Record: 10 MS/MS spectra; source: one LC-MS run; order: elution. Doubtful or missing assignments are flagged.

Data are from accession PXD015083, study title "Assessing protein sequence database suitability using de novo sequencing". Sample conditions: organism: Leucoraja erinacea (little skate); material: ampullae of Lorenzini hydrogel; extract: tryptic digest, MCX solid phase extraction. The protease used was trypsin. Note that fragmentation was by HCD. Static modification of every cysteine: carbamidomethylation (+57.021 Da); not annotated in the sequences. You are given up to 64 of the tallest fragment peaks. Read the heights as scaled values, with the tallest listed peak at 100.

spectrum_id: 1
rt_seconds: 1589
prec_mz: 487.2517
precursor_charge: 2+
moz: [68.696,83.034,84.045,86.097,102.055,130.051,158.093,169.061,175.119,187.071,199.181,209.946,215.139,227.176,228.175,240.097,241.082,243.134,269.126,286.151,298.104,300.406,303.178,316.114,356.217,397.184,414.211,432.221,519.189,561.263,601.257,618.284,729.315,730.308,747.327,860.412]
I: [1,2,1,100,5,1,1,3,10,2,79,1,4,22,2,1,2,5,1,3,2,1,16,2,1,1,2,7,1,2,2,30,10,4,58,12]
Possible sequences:
- LLEGEEQR [near certain]
Formula: C40H68N12O16
Stretches of unproven order: none
Identified fragments: Imm-E-H2O = 84.045, Imm-L/I = 86.097, Imm-E = 102.055, y1-NH3 = 158.093, int(EG-H2O) = 169.061, y1 = 175.119, int(EG) = 187.071, a2 = 199.181, int(LE-CO) = 215.139, b2 = 227.176, int(LE) = 243.134, y2-NH3 = 286.151, int(EGE-H2O) = 298.104, y2 = 303.178, int(EGE) = 316.114, b3 = 356.217, y3-H2O = 414.211, y3 = 432.221, y4 = 561.263, y5-NH3 = 601.257, y5 = 618.284, y6-H2O = 729.315, y6 = 747.327, y7 = 860.412

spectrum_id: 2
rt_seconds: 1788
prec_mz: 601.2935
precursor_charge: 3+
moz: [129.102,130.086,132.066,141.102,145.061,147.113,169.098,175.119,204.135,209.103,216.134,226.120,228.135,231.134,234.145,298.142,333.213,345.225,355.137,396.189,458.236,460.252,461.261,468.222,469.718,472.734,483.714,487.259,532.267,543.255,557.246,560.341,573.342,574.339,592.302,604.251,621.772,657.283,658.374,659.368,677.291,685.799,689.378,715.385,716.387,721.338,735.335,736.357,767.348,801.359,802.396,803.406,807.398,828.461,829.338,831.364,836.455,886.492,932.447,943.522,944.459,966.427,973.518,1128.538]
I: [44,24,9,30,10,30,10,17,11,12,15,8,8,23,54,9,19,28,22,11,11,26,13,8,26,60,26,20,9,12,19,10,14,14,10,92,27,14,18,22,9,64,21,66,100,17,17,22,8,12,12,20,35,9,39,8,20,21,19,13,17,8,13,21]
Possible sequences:
- ATCRDPQHFEAGVVSK [near certain]
Formula: C76H120N24O25S
From protein: Transcobalamin 1 (TCN1, A0A0B4UD87)
Stretches of unproven order: A1-D5, P6-Q7
Identified fragments: y1-H2O = 129.102, y1-NH3 = 130.086, y1 = 147.113, y2-H2O = 216.134, int(AGV) = 228.135, y2 = 234.145, y3 = 333.213, b8²⁺ = 483.714, y9²⁺ = 487.259, b9²⁺ = 557.246, y6 = 560.341, b5 = 604.251, b10²⁺ = 621.772, b11²⁺ = 657.283, b12-NH3²⁺ = 677.291, b12²⁺ = 685.799, y7 = 689.378, b13²⁺ = 735.335, y8 = 836.455, b8 = 966.427, y9 = 973.518

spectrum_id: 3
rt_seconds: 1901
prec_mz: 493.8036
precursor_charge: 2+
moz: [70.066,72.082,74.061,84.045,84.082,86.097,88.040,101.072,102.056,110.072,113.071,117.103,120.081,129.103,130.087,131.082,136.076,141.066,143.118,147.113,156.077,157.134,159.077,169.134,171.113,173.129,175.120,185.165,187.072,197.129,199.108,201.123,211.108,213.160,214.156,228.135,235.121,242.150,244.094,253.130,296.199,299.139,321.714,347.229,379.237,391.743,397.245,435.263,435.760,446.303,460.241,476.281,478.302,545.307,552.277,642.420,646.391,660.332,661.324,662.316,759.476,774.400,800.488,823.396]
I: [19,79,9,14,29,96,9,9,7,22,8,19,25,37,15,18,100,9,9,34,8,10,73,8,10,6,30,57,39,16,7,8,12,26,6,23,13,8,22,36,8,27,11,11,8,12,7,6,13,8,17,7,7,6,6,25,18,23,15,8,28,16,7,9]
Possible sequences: not identified

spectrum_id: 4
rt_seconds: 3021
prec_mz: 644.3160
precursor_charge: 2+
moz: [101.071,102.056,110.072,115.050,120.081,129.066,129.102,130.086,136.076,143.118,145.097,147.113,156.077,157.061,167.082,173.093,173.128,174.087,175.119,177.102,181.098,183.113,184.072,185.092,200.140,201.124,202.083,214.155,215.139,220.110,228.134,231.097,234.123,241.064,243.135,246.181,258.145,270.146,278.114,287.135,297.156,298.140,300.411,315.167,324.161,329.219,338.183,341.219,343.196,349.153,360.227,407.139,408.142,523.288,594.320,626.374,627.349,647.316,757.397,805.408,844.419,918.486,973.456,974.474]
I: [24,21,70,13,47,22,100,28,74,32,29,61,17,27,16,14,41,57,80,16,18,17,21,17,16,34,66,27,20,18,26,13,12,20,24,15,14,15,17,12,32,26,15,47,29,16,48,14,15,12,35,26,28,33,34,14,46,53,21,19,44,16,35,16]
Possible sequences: no reliable match

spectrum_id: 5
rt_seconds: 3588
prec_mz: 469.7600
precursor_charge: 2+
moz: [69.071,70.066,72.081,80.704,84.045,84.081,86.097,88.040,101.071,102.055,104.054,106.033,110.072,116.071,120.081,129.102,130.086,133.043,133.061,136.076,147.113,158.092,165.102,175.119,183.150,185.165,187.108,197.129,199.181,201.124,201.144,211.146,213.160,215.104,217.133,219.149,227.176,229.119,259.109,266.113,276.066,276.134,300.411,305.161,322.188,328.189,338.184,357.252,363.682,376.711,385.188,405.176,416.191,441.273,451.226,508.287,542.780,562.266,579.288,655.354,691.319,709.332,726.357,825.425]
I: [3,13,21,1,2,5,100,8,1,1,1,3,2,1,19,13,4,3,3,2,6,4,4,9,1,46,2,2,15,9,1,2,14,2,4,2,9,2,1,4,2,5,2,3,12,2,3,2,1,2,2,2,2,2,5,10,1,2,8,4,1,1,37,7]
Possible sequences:
- IVFQEFR [very likely]
Formula: C45H67N11O11
Stretches of unproven order: none
Identified fragments: Imm-V = 72.081, Imm-E-H2O = 84.045, Imm-L/I = 86.097, Imm-Q = 101.071, Imm-E = 102.055, Imm-F = 120.081, y1-NH3 = 158.092, y1 = 175.119, a2 = 185.165, b2 = 213.160, int(FQ) = 276.134, y2-NH3 = 305.161, y2 = 322.188, y5²⁺ = 363.682, int(FQE) = 405.176, y3 = 451.226, y4-NH3 = 562.266, y4 = 579.288, y5-NH3 = 709.332, y5 = 726.357, y6 = 825.425

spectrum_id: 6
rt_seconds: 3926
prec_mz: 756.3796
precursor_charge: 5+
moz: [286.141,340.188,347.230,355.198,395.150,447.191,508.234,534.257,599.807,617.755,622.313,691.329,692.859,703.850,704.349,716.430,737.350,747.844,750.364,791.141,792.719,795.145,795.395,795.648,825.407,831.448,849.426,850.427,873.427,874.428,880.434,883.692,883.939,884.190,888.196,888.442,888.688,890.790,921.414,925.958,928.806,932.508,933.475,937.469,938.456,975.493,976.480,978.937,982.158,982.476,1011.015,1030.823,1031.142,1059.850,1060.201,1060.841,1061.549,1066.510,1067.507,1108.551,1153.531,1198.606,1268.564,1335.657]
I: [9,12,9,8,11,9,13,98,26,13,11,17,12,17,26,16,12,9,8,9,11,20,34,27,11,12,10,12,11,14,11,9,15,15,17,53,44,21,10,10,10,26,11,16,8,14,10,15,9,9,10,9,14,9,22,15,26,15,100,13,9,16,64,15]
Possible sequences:
- DLGTTLPHCIPVVCGHAVTHLDSVHETDGAQLVTK [very likely]
Formula: C162H261N47O53S2
From protein: Haptoglobin (J7FHC4)
Stretches of unproven order: D1-G3, T4-L6, P7-I10, P11-V12, V13-H16, T19-L21, S23-V24, G29-L32, V33-K35
Identified fragments: b3 = 286.141, y3 = 347.230, int(PHC) = 395.150, int(LPHC) = 508.234, y11²⁺ = 599.807, y13²⁺ = 692.859, y7 = 716.430, y14²⁺ = 750.364, y23³⁺ = 825.407, y8 = 831.448, y25³⁺ = 890.790, y17²⁺ = 925.958, y9 = 932.508, y18²⁺ = 975.493, y19²⁺ = 1011.015, y29³⁺ = 1059.850, y10 = 1061.549, b10 = 1108.551, y11 = 1198.606, y25²⁺ = 1335.657

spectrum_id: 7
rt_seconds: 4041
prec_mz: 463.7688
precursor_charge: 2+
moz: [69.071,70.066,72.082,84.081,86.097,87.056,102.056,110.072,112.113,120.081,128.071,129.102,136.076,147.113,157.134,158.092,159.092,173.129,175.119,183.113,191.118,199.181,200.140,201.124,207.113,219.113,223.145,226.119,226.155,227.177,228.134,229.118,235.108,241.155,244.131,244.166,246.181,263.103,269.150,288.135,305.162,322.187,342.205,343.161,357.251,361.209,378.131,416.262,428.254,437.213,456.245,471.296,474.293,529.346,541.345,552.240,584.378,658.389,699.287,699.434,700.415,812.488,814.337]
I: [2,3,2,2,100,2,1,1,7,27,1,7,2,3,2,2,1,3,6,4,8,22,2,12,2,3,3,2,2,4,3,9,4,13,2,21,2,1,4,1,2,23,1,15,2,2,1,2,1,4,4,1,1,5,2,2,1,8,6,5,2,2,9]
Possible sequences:
- LDNILNPK [toss-up]
Identified fragments: Imm-P = 70.066, Imm-K-NH3 = 84.081, Imm-L/I = 86.097, Imm-N = 87.056, y1-H2O = 129.102, y1 = 147.113, int(IL-CO) = 199.181, int(NI-CO) = 200.140, a2 = 201.124, y2-H2O = 226.155, int(IL) = 227.177, int(NI) = 228.134, b2 = 229.118, y2 = 244.166, b3 = 343.161, a4 = 428.254, b4 = 456.245, y4 = 471.296, y5 = 584.378

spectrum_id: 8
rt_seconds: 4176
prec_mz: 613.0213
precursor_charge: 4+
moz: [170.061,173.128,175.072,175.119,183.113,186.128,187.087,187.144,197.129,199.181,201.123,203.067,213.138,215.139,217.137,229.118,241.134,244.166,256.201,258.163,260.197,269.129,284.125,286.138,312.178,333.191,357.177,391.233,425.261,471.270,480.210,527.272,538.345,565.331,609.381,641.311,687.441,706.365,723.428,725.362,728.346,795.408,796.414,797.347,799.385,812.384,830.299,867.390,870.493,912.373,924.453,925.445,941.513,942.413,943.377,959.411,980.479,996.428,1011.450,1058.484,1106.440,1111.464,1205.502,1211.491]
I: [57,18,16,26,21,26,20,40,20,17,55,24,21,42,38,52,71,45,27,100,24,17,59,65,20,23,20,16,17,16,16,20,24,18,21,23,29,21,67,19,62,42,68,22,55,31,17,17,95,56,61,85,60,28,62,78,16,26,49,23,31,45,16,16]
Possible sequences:
- WVFEDEHDGIYVCASNGHWK [very likely]
Formula: C111H149N29O33S
From protein: Haptoglobin (J7FHC4)
Stretches of unproven order: W1-Y11, G17-H18, W19-K20
Identified fragments: a2 = 258.163, y2 = 333.191, y8²⁺ = 480.210, y4 = 527.272, y5 = 641.311, y6 = 728.346, y7 = 799.385, y8 = 959.411, y9 = 1058.484
Likely interfering peptide: DGLAFNALIHR [z=2] - y1 = 175.119, b3 = 286.138, y2 = 312.178, b4 = 357.177, y3 = 425.261, y4 = 538.345, y5 = 609.381, y6 = 723.428, y7 = 870.493

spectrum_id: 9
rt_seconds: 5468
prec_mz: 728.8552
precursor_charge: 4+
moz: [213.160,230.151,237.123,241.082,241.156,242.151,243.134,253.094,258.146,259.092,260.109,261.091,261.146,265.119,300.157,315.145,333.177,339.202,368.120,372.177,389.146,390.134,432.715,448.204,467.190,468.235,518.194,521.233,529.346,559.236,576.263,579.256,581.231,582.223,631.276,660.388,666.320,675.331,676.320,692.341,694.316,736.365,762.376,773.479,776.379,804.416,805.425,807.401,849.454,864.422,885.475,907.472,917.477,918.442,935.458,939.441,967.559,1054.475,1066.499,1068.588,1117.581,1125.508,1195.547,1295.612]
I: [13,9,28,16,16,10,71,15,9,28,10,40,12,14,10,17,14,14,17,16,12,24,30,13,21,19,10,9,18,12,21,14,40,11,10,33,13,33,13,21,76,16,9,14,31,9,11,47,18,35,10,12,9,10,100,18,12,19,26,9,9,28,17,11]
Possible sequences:
- TYWQLLSGSDPLQQGIADYTVQDGEK [near certain]
Formula: C129H194N32O45
From protein: Transcobalamin 1 (TCN1, A0A0B4UD87)
Stretches of unproven order: T1-Y2, W3-Q4, S7-Q14, G15-I16, G24-K26
Identified fragments: a2 = 237.123, int(GIA) = 242.151, y2-H2O = 258.146, b2 = 265.119, int(IAD) = 300.157, y3 = 333.177, int(PLQ) = 339.202, y4 = 448.204, y5-NH3 = 559.236, y5 = 576.263, b4 = 579.256, y6 = 675.331, b5 = 692.341, y7 = 776.379, b6 = 805.425, y8 = 939.441, y9 = 1054.475, y10 = 1125.508, y12 = 1295.612

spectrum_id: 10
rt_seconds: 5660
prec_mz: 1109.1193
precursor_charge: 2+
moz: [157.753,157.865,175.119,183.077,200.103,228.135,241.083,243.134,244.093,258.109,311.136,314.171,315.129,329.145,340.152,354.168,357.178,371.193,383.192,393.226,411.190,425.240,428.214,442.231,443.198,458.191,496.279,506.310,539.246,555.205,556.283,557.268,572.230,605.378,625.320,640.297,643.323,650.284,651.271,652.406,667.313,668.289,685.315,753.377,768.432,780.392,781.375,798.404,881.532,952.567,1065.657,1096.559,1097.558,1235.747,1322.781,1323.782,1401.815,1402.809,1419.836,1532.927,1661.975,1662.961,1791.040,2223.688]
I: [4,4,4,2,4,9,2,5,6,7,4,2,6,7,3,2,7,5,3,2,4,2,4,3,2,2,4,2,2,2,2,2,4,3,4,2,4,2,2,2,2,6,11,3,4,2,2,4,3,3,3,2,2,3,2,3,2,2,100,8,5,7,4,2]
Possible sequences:
- LNEAQEIPSGLLALYVLAFR [near certain]
Formula: C103H165N25O29
From protein: Transcobalamin 1 (TCN1, A0A0B4UD87)
Stretches of unproven order: L1-N2, G10-L11, A18-F19
Identified fragments: y1 = 175.119, int(AQ) = 200.103, b2 = 228.135, int(EI) = 243.134, int(NE) = 244.093, int(QE) = 258.109, int(EAQ-H2O) = 311.136, int(NEA) = 315.129, int(EAQ) = 329.145, b3-NH3 = 340.152, b3 = 357.178, int(QEI) = 371.193, y3 = 393.226, b4-NH3 = 411.190, b4 = 428.214, int(AQEI) = 442.231, int(EAQE) = 458.191, y4 = 506.310, b5-NH3 = 539.246, b5 = 556.283, y5 = 605.378, b6-H2O = 667.313, b6-NH3 = 668.289, b6 = 685.315, y6 = 768.432, b7-H2O = 780.392, b7-NH3 = 781.375, b7 = 798.404, y7 = 881.532, y8 = 952.567, y9 = 1065.657, y11 = 1235.747, y12 = 1322.781, y12 13C = 1323.782, y13-H2O = 1401.815, y13-NH3 = 1402.809, y13 = 1419.836, y14 = 1532.927, y15 = 1661.975